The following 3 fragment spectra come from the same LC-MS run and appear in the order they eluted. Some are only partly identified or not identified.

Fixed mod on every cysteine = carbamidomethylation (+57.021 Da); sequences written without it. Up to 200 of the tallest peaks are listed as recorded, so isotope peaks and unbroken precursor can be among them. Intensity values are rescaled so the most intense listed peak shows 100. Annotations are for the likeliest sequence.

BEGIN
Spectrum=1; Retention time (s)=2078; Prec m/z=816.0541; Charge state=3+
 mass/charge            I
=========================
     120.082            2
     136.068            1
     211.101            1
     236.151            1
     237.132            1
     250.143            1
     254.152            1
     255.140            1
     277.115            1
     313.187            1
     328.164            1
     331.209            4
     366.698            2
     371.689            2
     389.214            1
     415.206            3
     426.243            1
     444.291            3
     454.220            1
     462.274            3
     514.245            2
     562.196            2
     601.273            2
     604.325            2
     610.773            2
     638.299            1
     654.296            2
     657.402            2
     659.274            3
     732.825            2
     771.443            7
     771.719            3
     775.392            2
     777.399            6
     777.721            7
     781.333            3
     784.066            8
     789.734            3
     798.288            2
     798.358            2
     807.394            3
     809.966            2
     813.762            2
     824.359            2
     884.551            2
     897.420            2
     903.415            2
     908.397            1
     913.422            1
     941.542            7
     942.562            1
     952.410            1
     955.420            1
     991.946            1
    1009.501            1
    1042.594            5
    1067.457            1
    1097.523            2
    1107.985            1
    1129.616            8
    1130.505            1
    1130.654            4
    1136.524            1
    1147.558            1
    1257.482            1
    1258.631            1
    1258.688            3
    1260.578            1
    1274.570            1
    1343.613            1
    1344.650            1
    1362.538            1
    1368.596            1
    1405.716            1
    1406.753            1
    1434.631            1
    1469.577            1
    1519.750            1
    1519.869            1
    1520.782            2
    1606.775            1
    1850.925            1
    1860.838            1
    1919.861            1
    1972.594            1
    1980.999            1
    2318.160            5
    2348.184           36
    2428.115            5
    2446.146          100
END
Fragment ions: F immonium 120.08, b4^2 250.14, b6-H3PO4^2 328.16, y3 331.21, b7-H3PO4^2 371.69, b8-H3PO4^2 415.21, y4 444.29, y6 657.40, b12^2 659.27, b15-H3PO4^2 732.83, y7 771.44, b18-H3PO4^2 903.42, y9 941.54, b18^2 952.41, b20-H3PO4^2 1009.50, y10 1042.59, y21^2 1067.46, b21^2 1107.99, y11 1129.62, b22^2 1136.52, y12 1258.69, y13 1405.72, y15 1519.75, y18 1860.84, p 2446.15
Best candidate: RRGESS[Phospho]SSGGFESTGLNNVIVGR
Confidence: 40%
Alternatives: RRGES[Phospho]SSSGGFESTGLNNVIVGR (prob. 35%); RRGESSS[Phospho]SGGFESTGLNNVIVGR (prob. 15%); RRGESSSS[Phospho]GGFESTGLNNVIVGR (prob. 10%)
The site of the modification is ambiguous.
Observed mass: 2445.140 Da

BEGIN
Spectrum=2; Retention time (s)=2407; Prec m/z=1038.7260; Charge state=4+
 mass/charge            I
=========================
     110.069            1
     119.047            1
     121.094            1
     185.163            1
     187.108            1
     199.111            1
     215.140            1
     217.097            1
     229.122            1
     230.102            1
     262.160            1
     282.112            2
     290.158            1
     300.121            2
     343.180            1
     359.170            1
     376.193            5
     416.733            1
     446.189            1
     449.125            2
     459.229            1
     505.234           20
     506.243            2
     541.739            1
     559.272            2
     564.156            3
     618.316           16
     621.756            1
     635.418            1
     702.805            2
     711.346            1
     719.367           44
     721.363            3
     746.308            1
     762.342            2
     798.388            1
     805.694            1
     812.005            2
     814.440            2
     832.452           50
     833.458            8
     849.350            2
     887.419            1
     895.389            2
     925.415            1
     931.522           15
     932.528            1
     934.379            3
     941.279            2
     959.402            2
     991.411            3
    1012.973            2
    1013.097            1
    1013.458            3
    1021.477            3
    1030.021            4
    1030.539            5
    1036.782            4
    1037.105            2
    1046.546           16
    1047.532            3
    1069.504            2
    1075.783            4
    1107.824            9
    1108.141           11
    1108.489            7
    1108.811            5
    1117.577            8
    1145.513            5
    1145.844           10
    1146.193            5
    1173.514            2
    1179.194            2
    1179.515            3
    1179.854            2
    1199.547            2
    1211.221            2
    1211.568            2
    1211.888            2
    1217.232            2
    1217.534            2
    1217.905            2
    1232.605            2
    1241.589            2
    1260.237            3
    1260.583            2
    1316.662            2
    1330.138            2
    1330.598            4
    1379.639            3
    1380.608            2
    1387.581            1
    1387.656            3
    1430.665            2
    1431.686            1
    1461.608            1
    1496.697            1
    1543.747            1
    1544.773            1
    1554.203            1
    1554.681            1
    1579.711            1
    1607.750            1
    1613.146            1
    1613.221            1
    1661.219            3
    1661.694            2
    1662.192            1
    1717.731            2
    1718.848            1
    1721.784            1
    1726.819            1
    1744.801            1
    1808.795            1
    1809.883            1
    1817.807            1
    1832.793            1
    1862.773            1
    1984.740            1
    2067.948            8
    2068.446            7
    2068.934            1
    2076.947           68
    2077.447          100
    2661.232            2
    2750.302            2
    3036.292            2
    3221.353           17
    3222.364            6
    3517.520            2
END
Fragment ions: H immonium 110.07, internal IT 215.14, b3-H2O 300.12, y3-NH3 359.17, y3 376.19, y7^2 416.73, b4 446.19, y4 505.23, b5 559.27, y5 618.32, y6 719.37, b12^2 746.31, y7-H2O 814.44, y7 832.45, y7 iso1 833.46, y8 931.52, y8 iso1 932.53, b16^2 991.41, y9 1046.55, y10 1117.58, y11 1232.61, y12 1379.64, y13-CH4SO 1430.67, y14-CH4SO 1543.75, y14 1607.75, y23 2661.23, b27 3221.35, b27 iso1 3222.36, b30-NH3 3517.52
Best candidate: DTTQIHTHM[Oxidation]CYSNFNDIIHSIIDM[Oxidation]DADVITIENSR
Confidence: 90%
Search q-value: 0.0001
Observed mass: 4150.875 Da

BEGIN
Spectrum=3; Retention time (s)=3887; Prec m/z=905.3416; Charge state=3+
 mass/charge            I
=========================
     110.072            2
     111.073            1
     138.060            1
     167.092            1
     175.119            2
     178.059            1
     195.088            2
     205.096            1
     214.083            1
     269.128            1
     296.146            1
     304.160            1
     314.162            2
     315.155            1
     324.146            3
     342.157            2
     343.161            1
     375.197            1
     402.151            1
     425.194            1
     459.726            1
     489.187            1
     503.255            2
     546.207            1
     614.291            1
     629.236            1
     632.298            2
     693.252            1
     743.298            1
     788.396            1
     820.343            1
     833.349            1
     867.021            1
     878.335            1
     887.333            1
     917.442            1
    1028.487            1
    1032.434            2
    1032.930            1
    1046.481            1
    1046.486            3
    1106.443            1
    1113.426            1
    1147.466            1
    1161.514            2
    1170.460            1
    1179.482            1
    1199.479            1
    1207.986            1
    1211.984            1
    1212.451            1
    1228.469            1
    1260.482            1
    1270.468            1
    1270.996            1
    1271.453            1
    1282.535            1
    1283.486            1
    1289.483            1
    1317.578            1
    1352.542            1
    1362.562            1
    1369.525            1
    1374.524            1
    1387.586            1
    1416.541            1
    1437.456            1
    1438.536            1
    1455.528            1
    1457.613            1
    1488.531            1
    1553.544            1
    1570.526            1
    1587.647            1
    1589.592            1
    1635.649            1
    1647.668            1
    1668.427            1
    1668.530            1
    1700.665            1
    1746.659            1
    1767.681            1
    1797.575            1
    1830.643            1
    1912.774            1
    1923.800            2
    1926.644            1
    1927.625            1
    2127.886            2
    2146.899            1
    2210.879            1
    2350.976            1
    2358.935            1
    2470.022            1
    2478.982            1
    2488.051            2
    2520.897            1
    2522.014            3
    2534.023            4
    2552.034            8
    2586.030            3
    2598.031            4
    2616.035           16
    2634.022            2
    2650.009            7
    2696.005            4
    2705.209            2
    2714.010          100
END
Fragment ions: H immonium 110.07, H immonium iso1 111.07, a2 167.09, y1 175.12, b2 195.09, y2 304.16, a3 314.16, b3-H2O 324.15, b3 342.16, b3 iso1 343.16, y3 375.20, b4-CH4SO 425.19, b4 489.19, y5 503.26, b5 546.21, y6-H2O 614.29, y6 632.30, b6 693.25, b8-CH4SO 743.30, y7 788.40, y16-H3PO4^2 833.35, y8 917.44, y9-H2O 1028.49, y9 1046.49, y22^2 1113.43, y10 1161.51, b13 1212.45, y24-CH4SO^2 1228.47, y24^2 1260.48, b25^2 1270.47, y12-H2O 1317.58, b16-H3PO4 1455.53, b17-H3PO4 1570.53, y14 1589.59, b17 1668.53, y16-NH3 1746.66, b18 1797.58, y20-H3PO4 1923.80, b19 1926.64, y22-H3PO4 2127.89, y25-H3PO4 2478.98, p 2714.01
Best candidate: HGFM[Oxidation]GM[Oxidation]GGGSSSSS[Phospho]SSDEEREGAAER
Confidence: 25%
Alternatives: HGFM[Oxidation]GM[Oxidation]GGGSSSSSS[Phospho]SDEEREGAAER (prob. 20%); HGFM[Oxidation]GM[Oxidation]GGGSSSSSSS[Phospho]DEEREGAAER (prob. 20%); HGFM[Oxidation]GM[Oxidation]GGGSSSS[Phospho]SSSDEEREGAAER (prob. 5%); other (prob. 30%)
The site of the modification is ambiguous.
Observed mass: 2713.003 Da

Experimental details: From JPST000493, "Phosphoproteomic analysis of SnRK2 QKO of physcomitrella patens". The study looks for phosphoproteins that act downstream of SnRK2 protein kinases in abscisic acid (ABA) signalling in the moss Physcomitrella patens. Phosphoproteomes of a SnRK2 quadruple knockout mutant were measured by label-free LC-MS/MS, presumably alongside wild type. Sample conditions: organism: Physcomitrella patens. Proteins were subjected to digestion with trypsin. Instrument | TripleTOF 5600.